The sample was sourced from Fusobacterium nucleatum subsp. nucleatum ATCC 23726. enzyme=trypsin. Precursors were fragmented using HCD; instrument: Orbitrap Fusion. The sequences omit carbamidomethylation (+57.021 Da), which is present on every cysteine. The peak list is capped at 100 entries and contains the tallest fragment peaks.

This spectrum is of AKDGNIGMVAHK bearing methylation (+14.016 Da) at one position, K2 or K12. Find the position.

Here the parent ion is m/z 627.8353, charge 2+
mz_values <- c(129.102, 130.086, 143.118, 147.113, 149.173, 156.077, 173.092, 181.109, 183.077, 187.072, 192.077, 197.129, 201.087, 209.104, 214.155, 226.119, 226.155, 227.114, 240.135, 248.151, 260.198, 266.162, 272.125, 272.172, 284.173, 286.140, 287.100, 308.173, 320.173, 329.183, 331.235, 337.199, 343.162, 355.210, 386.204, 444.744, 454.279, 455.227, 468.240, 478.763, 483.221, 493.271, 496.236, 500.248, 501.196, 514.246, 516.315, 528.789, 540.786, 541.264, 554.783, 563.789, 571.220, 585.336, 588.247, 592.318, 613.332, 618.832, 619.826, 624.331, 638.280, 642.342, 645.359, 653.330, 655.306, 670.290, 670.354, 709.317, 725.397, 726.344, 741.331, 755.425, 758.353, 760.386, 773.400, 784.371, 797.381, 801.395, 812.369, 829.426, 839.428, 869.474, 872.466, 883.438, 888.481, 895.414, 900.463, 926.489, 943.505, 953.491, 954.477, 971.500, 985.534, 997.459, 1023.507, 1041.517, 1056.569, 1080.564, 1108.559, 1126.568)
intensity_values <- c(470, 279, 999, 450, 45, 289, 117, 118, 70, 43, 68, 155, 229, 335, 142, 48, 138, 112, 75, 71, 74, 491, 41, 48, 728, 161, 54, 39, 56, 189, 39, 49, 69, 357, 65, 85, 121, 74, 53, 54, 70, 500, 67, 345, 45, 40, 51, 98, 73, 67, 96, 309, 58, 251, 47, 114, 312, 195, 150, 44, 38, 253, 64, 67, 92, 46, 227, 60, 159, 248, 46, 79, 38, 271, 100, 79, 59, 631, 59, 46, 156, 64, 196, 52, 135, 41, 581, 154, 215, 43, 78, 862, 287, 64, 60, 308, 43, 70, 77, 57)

Site assignment: K2 (AK(me)DGNIGMVAHK). Compatible with y2 at 284.173, b8 at 801.395 and b10 at 971.500: K2. Not compatible: K12.

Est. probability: 90%
Ions assigned: 129.10 -> y1-H2O, 130.09 -> y1-NH3, 147.11 -> y1, 181.11 -> int. AH-CO, 197.13 -> b2-NH3, 209.10 -> int. AH, 214.16 -> b2, 266.16 -> y2-H2O, 284.17 -> y2, 287.10 -> int. DGN, 308.17 -> int. VAH, 329.18 -> b3, 337.20 -> y3-H2O, 355.21 -> y3, 386.20 -> b4, 454.28 -> y4, 483.22 -> b5-NH3, 500.25 -> b5, 554.78 -> b11²⁺, 585.34 -> a6, 592.32 -> y11²⁺, 613.33 -> b6, 618.83 -> parent-H2O²⁺, 642.34 -> y6, 653.33 -> b7-NH3, 670.35 -> b7, 755.43 -> y7, 773.40 -> a8, 784.37 -> b8-NH3, 801.40 -> b8, 869.47 -> y8, 872.47 -> a9, 883.44 -> b9-NH3, 900.46 -> b9, 926.49 -> y9, 943.51 -> a10, 953.49 -> b10-H2O, 954.48 -> b10-NH3, 971.50 -> b10, 1023.51 -> y10-H2O, 1041.52 -> y10, 1080.56 -> a11, 1108.56 -> b11